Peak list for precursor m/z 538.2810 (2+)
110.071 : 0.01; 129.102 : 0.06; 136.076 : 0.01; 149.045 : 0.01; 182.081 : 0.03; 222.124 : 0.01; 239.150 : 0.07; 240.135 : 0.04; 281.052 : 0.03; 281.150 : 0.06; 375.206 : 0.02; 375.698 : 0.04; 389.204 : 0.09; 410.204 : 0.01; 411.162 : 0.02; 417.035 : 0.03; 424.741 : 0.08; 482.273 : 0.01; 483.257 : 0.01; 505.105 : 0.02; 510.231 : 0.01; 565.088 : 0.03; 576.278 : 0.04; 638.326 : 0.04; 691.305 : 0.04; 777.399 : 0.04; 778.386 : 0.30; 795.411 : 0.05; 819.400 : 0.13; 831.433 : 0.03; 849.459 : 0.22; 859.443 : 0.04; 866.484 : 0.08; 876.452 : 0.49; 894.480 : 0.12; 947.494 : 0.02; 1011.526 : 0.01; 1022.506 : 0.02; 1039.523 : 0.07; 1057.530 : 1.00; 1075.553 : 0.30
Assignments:
  110.071 Imm-H
  136.076 Imm-Y
  182.081 y1
  239.150 b2-H2O
  240.135 b2-NH3
  281.150 y2
  389.204 b7-H2O^2+
  410.204 y7^2+
  411.162 DTGH internal
  482.273 b4-H2O
  483.257 b4-NH3
  576.278 y5
  691.305 y6
  777.399 b7-H2O
  778.386 b7-NH3
  795.411 b7
  819.400 y7
  866.484 a8
  894.480 b8
  947.494 y8
  1075.553 prec
Top candidate: QKKDTGHVY 0.99
Elemental formula: C47H74N14O15
Theoretical neutral mass: 1074.5458 Da
Precursor mass error: +1.5 ppm
Matched intensity: 40%
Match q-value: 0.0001
Protein match: Serine/threonine-protein kinase 38 (STK38, Q15208)
Protein positions: 107-115
Species: Homo sapiens
Measured neutral mass: 1074.547 Da
Order not fixed by the main ion series: T5-H7

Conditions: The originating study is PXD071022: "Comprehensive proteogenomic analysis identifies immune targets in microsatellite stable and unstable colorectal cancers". Sample species: Homo sapiens. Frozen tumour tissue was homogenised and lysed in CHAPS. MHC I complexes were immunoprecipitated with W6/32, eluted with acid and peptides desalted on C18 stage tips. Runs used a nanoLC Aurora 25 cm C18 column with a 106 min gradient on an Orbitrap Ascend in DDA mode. Experimental condition: material: primary tumor tissue (colon); clinical group: colorectal adenocarcinoma; extract: HLA class I peptides (W6/32 immunoprecipitation). The peptides were analyzed without enzymatic digestion. Spectrometer: Orbitrap Ascend.